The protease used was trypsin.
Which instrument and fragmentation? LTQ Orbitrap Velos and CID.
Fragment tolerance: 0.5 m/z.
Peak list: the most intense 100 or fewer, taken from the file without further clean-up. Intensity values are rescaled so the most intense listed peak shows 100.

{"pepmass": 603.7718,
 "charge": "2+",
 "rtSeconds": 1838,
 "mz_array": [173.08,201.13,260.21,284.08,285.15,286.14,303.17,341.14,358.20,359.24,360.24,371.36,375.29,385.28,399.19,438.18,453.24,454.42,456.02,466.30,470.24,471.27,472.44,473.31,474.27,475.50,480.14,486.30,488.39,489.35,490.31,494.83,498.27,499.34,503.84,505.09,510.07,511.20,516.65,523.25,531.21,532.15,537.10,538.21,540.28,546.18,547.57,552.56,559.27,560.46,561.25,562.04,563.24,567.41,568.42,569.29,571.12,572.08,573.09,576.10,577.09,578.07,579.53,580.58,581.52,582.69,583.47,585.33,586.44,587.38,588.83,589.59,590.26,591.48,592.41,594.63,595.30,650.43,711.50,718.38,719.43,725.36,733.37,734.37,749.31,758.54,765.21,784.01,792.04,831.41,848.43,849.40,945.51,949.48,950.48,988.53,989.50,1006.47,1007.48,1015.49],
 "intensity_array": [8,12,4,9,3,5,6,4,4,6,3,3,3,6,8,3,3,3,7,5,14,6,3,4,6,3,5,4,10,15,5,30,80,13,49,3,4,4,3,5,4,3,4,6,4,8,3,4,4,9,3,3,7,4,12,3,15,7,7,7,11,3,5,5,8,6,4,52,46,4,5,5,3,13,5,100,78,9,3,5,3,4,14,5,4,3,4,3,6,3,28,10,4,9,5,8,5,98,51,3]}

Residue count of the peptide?
Residues: 10.

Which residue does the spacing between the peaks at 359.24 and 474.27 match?
Difference 115.03, in line with aspartate (D) (residue mass 115.03).

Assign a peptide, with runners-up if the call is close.
SIGTDEDWQR, 99%

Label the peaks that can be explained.
b2 = 201.13, y2 = 303.17, b4-H2O = 341.14, b4 = 359.24, b5 = 474.27, y3 = 489.35, y3 iso1 = 490.31, y8-H2O 2+ = 494.83, y8 2+ = 503.84, y9 2+ = 560.46, b6-H2O = 585.33, parent-H2O 2+ = 594.63, b7 = 718.38, y5 = 733.37, y5 iso1 = 734.37, y6-NH3 = 831.41, y6 = 848.43, y6 iso1 = 849.40, y7 = 949.48, y7 iso1 = 950.48, y8-H2O = 988.53, y8 = 1006.47, y8 iso1 = 1007.48, b9-NH3 = 1015.49

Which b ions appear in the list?
b2, b4, b5 and b7.

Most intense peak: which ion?
m/z 594.63 is labelled parent-H2O 2+, which refers to the whole peptide after loss of water.